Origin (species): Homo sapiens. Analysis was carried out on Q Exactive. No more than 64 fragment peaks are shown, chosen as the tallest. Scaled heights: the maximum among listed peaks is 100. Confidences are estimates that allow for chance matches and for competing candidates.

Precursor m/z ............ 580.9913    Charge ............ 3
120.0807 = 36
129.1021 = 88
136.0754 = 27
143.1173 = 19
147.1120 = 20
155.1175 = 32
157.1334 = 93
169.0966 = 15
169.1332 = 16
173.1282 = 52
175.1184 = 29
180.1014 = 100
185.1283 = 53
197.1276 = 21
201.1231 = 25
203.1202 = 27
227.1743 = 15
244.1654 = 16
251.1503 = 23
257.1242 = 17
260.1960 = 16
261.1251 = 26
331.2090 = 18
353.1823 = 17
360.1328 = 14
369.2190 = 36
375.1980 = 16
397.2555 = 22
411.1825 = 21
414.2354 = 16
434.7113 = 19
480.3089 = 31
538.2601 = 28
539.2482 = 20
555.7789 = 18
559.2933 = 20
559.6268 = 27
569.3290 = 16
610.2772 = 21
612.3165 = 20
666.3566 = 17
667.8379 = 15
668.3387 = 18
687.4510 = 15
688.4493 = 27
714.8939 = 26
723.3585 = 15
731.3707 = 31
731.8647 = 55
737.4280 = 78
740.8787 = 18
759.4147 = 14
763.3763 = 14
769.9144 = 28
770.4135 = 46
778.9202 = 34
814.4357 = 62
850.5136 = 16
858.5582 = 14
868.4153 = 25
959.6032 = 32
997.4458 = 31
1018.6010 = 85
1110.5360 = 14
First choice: LAQC(cam)LHPALPSGVHLK - 99%
Molecular formula: C78H129N23O20S | Error: +0.9 ppm | Matched intensity: 42% | Protein: Protein DOP1B (DOP1B, Q9Y3R5) | Species: Homo sapiens | Order taken from the database: C4-H6, P7-A8, P10-V13
Assigned peaks:
120.0807 = 36 <?>
129.1021 = 88 <y1-H2O>
136.0754 = 27 <?>
143.1173 = 19 <?>
147.1120 = 20 <y1>
155.1175 = 32 <?>
157.1334 = 93 <a2>
169.0966 = 15 <?>
169.1332 = 16 <?>
173.1282 = 52 <?>
175.1184 = 29 <?>
180.1014 = 100 <?>
185.1283 = 53 <b2>
197.1276 = 21 <?>
201.1231 = 25 <?>
203.1202 = 27 <?>
227.1743 = 15 <?>
244.1654 = 16 <?>
251.1503 = 23 <?>
257.1242 = 17 <?>
260.1960 = 16 <y2>
261.1251 = 26 <?>
331.2090 = 18 <?>
353.1823 = 17 <b6-H2O^2+>
360.1328 = 14 <internal AQC(cam)>
369.2190 = 36 <y7^2+>
375.1980 = 16 <?>
397.2555 = 22 <y3>
411.1825 = 21 <internal C(cam)LH>
414.2354 = 16 <?>
434.7113 = 19 <?>
480.3089 = 31 <?>
538.2601 = 28 <?>
539.2482 = 20 <?>
555.7789 = 18 <?>
559.2933 = 20 <?>
559.6268 = 27 <?>
569.3290 = 16 <y11-H2O^2+>
610.2772 = 21 <?>
612.3165 = 20 <?>
666.3566 = 17 <?>
667.8379 = 15 <?>
668.3387 = 18 <?>
687.4510 = 15 <?>
688.4493 = 27 <?>
714.8939 = 26 <y13^2+>
723.3585 = 15 <b6>
731.3707 = 31 <?>
731.8647 = 55 <?>
737.4280 = 78 <y7>
740.8787 = 18 <?>
759.4147 = 14 <?>
763.3763 = 14 <?>
769.9144 = 28 <y14-H2O^2+>
770.4135 = 46 <y14-NH3^2+>
778.9202 = 34 <y14^2+>
814.4357 = 62 <y15^2+>
850.5136 = 16 <y8>
858.5582 = 14 <?>
868.4153 = 25 <?>
959.6032 = 32 <?>
997.4458 = 31 <?>
1018.6010 = 85 <y10>
1110.5360 = 14 <?>